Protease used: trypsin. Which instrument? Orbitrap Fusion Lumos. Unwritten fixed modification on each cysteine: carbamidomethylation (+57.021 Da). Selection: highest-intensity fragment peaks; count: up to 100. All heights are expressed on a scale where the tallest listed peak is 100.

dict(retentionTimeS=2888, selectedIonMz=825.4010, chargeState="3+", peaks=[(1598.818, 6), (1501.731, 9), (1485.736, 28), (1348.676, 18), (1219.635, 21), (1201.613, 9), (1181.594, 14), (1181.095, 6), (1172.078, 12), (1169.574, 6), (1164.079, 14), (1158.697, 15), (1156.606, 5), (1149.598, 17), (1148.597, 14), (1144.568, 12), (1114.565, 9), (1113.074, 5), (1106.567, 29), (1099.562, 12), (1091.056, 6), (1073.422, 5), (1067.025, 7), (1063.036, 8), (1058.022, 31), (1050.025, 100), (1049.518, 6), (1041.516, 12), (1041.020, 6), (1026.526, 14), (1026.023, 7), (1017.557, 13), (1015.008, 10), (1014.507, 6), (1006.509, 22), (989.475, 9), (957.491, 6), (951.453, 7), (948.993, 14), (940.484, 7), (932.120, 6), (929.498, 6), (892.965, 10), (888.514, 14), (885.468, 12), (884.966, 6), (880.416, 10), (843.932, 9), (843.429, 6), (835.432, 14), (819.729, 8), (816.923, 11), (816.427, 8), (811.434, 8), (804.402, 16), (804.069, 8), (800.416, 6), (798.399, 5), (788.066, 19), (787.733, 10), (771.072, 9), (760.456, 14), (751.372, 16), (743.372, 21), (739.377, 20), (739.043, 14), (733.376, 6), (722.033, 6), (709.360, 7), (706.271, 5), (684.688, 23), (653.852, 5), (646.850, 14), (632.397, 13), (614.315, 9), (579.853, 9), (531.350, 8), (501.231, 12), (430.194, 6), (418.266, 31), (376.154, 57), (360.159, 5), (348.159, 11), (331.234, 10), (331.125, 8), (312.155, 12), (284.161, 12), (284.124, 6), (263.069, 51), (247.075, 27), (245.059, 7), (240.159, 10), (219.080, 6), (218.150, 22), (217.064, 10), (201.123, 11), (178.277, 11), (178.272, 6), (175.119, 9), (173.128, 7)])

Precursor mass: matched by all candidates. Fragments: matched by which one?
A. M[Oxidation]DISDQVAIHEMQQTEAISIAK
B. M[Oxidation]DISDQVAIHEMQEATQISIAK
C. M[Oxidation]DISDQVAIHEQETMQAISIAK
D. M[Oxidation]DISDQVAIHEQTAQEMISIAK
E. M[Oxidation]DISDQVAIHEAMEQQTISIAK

M[Oxidation]DISDQVAIHEAMEQQTISIAK, candidate E. b and y ions with a match: 20 for A, 21 for B, 20 for C, 20 for D and 24 for E.

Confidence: 0.99
Marked peaks: y2 218.150, y3 331.234, y4 418.266, y5 531.350, y6 632.397, y7 760.456, y8 888.514, y9 1017.557, y10 1148.597, y11 1219.635, y12 1348.676, y13 1485.736, y13^2 743.372, y14 1598.818, y15^2 835.432, y16^2 884.966, y17^2 948.993, y18^2 1006.509, y19^2 1050.025, y20^2 1106.567, y21^2 1164.079, b2 263.069, b3 376.154, b6 706.271, y2-NH3 201.123, y17-NH3^2 940.484, y19-H2O^2 1041.020, y19-NH3^2 1041.516, b2-H2O 245.059, b3-CH4SO 312.155, a3 348.159, p-CH4SO^3 804.069, p-NH3^3 819.729, int SDQ 331.125, int SDQV 430.194, p-CH4SO^3+i 804.402, y16^2+i 885.468, y10+i 1149.598